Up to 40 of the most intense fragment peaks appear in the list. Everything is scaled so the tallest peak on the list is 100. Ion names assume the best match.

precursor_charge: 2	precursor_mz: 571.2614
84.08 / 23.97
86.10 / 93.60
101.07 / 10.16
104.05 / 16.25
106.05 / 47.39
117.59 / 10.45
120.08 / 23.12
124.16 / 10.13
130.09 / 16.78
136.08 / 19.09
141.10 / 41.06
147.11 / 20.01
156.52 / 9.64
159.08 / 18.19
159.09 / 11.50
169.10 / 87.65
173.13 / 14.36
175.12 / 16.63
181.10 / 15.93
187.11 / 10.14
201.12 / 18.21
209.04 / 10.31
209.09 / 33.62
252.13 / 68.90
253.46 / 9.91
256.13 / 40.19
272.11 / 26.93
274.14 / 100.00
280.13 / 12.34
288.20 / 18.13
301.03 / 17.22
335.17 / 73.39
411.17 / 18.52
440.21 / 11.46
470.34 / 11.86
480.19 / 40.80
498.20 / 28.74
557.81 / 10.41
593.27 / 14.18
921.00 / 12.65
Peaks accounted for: 106.05 -> y1+ +S | 274.14 -> y3+ +PA | 209.09 -> b2+ +[-17.0265]-QP | 280.13 -> b3+ +A | 411.17 -> b4+ +M | 498.20 -> b5+ +S | 159.08 -> y2-H2O+ | 256.13 -> y3-H2O+ | 480.19 -> b5-H2O+ | 593.27 -> b6-H2O+ | 181.10 -> a2+ | 252.13 -> a3+ | 141.10 -> internal PA-CO | 169.10 -> internal PA | 173.13 -> internal SL-CO | 201.12 -> internal SL | 86.10 -> imm L/I | 101.07 -> imm Q | 104.05 -> imm M
Match: [-17.0265]-QPAMSLEGAPAS
Conf.: 99%
Modified residues: cyclisation to pyroglutamate on the N-terminus | Mass error: -3.4 ppm | Share of listed intensity explained: 66% | Cleavages seen: 6 of 11 | From protein: Small ribosomal subunit protein uS2 (rpsB, A0A0K2GB56) | Location: 246-257 | Precursor neutral mass: 1140.508 Da

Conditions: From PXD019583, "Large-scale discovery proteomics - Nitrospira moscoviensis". Organism(s): Nitrospira moscoviensis. Recorded for this sample: run type: fraction series; strain: M-1; genome: NZ_CP011801.1; material: cells; medium: NOB mineral salts medium with nitrite; setting: membrane bioreactor, steady state; extract: soluble protein fraction, high pH reversed-phase fractionated; fraction: high pH fraction 3. Digestion of the proteins employed trypsin. What were the spectra measured on? Q Exactive.